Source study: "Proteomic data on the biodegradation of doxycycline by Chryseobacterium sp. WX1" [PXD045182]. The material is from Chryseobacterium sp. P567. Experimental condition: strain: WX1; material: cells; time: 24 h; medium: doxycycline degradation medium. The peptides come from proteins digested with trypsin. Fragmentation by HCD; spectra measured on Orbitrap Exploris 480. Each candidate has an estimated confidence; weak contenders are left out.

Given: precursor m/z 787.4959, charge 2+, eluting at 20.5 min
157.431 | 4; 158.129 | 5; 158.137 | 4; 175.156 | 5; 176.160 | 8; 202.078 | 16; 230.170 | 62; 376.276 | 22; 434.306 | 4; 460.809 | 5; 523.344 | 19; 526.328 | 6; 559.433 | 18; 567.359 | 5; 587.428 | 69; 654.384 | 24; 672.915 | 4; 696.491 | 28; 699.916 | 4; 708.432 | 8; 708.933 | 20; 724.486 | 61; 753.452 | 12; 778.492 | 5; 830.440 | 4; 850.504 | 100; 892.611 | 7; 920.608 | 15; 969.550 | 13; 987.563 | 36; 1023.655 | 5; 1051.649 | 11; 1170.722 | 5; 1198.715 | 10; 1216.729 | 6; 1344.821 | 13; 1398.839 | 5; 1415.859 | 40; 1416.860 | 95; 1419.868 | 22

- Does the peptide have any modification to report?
  Yes (a TMT 6/10/11-plex tag on the N-terminus, a TMT 6/10/11-plex tag on K1 and a TMT 6/10/11-plex tag on K7).

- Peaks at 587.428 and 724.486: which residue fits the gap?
  Subtraction gives 137.058, which matches the residue mass of histidine (H) (137.059).

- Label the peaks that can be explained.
  230.170 -> whole tag; 376.276 -> y1; 460.809 -> b4 2+; 523.344 -> y2; 526.328 -> b5 2+; 559.433 -> a1; 587.428 -> b1; 654.384 -> y3; 696.491 -> a2; 724.486 -> b2; 753.452 -> y4; 778.492 -> precursor-H2O 2+; 850.504 -> y5; 892.611 -> a4; 920.608 -> b4; 987.563 -> y6; 1023.655 -> a5; 1051.649 -> b5; 1170.722 -> a6; 1198.715 -> b6

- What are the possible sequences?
    [+229.1629]-K[+229.1629]HPVMFK[+229.1629] (confidence 99%)

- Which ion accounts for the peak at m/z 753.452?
  The ion at m/z 753.452 is y4, corresponding to the last 4 residues (VMFK), charge 1+.